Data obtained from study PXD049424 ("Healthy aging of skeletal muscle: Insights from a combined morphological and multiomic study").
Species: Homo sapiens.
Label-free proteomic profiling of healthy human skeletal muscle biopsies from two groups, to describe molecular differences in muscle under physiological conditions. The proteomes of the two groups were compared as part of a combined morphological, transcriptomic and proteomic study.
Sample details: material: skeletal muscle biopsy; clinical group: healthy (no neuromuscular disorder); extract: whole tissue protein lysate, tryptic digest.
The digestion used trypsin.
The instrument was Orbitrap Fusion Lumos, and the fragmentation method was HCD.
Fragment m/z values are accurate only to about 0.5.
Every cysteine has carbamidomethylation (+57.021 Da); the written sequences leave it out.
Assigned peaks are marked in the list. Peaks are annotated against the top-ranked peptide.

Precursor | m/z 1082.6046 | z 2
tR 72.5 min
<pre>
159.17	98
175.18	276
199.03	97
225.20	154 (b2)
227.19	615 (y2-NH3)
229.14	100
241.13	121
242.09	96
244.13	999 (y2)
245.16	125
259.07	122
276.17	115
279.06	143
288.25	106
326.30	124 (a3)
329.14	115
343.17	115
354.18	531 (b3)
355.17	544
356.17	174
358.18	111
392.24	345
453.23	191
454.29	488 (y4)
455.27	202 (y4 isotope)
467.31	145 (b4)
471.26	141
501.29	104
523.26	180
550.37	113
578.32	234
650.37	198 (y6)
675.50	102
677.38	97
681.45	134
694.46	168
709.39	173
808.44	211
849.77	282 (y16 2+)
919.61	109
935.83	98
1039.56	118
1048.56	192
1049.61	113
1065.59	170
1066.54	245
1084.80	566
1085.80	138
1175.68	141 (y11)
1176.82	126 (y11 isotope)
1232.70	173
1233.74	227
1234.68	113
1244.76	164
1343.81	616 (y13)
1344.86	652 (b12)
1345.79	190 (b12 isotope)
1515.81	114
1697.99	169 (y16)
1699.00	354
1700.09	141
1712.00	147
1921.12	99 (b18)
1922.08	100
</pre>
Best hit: (+27.99)-VPELPEKPAPEEVAPVPIPK [0.35]
Measured neutral mass: 2163.195 Da